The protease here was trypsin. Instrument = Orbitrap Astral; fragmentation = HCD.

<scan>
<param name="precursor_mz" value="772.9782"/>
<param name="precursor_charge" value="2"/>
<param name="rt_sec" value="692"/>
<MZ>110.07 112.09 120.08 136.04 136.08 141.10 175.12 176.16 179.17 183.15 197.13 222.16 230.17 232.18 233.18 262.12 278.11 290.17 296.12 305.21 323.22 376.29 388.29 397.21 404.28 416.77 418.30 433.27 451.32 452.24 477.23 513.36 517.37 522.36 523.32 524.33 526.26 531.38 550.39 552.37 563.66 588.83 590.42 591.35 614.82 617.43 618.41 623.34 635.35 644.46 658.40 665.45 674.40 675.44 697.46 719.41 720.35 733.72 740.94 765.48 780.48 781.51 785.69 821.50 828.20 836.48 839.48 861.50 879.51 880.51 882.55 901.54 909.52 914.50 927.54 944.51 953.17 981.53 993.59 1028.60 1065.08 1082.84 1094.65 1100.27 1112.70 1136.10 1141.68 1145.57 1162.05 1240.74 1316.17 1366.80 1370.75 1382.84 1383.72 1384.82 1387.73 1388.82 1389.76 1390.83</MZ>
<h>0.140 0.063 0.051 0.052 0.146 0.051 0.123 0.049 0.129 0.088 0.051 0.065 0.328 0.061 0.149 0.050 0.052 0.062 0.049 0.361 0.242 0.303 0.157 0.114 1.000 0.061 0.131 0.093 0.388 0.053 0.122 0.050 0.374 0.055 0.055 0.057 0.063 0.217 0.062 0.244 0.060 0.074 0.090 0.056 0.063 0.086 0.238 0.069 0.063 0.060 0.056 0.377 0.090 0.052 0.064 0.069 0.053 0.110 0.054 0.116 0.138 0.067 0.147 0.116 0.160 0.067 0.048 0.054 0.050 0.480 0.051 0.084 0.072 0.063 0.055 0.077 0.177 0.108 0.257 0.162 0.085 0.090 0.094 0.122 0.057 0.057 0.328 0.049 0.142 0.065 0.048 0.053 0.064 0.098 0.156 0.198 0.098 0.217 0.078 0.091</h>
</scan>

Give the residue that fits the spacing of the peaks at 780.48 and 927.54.
The gap equals 147.06 and corresponds to phenylalanine (F), which has a residue mass of 147.07.

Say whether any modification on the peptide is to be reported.
Yes, list a TMTpro tag on the N-terminus and a TMTpro tag on K8.

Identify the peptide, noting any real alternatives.
[TMTpro]-VLTFDLTK[TMTpro], very high, 99%

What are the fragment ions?
120.08 [F immonium], 305.21 [intact tag], 376.29 [a1], 404.28 [b1], 451.32 [y1], 477.23 [int LTFD], 517.37 [b2], 552.37 [y2], 590.42 [a3], 618.41 [b3], 665.45 [y3], 765.48 [b4], 780.48 [y4], 880.51 [b5], 927.54 [y5], 993.59 [b6], 1028.60 [y6], 1094.65 [b7], 1141.68 [y7]